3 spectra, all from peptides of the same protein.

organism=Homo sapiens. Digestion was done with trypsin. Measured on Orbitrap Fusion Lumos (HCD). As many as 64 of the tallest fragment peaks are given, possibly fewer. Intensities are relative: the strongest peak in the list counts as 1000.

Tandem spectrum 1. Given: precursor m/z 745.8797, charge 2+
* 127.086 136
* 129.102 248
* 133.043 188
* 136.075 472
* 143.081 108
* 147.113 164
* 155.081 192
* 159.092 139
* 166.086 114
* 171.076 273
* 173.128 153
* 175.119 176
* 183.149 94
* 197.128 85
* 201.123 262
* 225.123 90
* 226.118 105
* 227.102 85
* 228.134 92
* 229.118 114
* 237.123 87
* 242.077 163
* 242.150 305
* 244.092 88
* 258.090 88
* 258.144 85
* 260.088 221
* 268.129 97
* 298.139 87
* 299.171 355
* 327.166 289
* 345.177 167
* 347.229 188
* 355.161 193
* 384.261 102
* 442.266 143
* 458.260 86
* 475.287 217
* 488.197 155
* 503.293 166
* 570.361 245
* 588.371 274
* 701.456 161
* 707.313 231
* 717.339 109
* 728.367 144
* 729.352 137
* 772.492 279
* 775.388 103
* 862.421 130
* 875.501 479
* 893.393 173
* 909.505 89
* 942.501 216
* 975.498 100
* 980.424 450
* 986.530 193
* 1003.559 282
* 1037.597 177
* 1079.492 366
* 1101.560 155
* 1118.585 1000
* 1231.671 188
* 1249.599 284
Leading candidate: GDSIDQCALIQSIK (99%)
Marked peaks: y10 1118.585, y8 875.501, y9 1003.559, y7 772.492, y5 588.371, y1-H2O 129.102, y5-H2O 570.361, b3 260.088, y4 475.287, y9-NH3 986.530, b4-H2O 355.161, y11 1231.671, y3 347.229, y1 147.113, b3-H2O 242.077, y6 701.456, y10-NH3 1101.560, b5 488.197, internal LIQS 442.266, y4-NH3 458.260

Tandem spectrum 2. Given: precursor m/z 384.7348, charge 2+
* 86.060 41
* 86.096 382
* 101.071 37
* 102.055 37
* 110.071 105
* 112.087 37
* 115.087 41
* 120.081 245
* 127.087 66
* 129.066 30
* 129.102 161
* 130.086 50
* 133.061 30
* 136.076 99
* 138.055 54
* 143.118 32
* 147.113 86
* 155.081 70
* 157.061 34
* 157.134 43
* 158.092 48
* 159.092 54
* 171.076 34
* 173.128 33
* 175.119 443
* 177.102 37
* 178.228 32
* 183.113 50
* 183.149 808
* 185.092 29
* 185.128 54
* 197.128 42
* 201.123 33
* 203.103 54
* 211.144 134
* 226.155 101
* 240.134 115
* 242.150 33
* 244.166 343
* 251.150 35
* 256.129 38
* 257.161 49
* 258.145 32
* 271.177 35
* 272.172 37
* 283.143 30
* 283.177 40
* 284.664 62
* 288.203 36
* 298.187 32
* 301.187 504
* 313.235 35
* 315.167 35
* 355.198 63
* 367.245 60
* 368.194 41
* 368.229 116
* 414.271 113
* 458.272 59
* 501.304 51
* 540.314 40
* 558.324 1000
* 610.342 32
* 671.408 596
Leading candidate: PIGSIGPK (99%)
Marked peaks: y6 558.324, a2 183.149, y7 671.408, y3 301.187, immonium L/I 86.096, y2 244.166, y1-H2O 129.102, b2 211.144, internal IGS-H2O 240.134, y4 414.271, y2-H2O 226.155, y1 147.113, internal GP 155.081, internal GP-CO 127.087, b4 355.198, y5 501.304, internal SI-H2O 183.113, y1-NH3 130.086, y6-H2O 540.314, y3-H2O 283.177, internal GSIG 315.167, internal SI-CO 173.128, internal SI 201.123, y5-H2O^2 242.150, internal IGS 258.145

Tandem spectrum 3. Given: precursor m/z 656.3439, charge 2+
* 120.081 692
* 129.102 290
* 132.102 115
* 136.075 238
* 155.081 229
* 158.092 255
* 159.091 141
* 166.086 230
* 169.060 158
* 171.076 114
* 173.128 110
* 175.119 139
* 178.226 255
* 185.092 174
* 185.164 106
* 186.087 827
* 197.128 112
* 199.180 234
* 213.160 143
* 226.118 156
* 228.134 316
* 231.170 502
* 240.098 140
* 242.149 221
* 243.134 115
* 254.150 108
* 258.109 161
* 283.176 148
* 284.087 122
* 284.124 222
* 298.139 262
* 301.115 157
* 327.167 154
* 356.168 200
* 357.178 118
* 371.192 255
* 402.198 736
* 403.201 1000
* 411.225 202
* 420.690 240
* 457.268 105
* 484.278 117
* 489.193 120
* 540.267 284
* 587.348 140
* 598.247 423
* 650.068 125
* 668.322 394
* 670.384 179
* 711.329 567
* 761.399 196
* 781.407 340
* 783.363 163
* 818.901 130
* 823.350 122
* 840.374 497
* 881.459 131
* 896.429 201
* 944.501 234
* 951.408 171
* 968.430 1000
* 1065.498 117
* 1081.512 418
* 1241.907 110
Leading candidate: NADPAELEQIVL (99%)
Marked peaks: b9 968.430, b2 186.087, b7 711.329, y2 231.170, b8 840.374, b6 598.247, b10 1081.512, internal PAELEQ 668.322, internal PAELE 540.267, internal PAE 298.139, a2 158.092, internal LEQ 371.192, internal ADP 284.124, internal PAEL 411.225, b9-NH3 951.408, b2-NH3 169.060, b3 301.115, y2-H2O 213.160, b3-NH3 284.087, b8-NH3 823.350, internal LEQI 484.278, y1 132.102

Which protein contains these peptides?
Collagen alpha-3(VI) chain (COL6A3, P12111).